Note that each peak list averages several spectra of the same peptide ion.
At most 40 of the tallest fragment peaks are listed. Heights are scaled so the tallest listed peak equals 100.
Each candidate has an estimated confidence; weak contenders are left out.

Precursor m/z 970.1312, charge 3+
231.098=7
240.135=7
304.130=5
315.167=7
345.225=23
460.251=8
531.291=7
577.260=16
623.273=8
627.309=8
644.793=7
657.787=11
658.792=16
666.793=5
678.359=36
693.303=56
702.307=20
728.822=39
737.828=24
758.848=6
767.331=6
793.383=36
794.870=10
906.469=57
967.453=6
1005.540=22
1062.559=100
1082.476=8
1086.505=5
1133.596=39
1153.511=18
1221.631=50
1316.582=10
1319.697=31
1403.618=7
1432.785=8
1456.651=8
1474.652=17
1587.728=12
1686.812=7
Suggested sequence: PAMMAGHSLGEYSALVC[+57.0215]AGVIDFADAVR (very high)
Molecular formula: C126H198N34O39S3
Theoretical neutral mass: 2907.3718 Da
From protein: Malonyl CoA-acyl carrier protein transacylase (fabD, P0AAI9)
Taxon: Escherichia coli
Order not shown by the fragments: P1-E11, V16-C17, A26-R28
What each peak is: y3 345.225; y4 460.251; y5 531.291; b12 2+ 623.273; b13-H2O 2+ 657.787; b13 2+ 666.793; y6 678.359; b14-H2O 2+ 693.303; b14 2+ 702.307; b15 2+ 758.848; y7 793.383; y8 906.469; y9 1005.540; y10 1062.559; b11 1082.476; y11 1133.596; b14 1403.618

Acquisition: The sample is from Escherichia coli. Tandem mass spectra were obtained by HCD.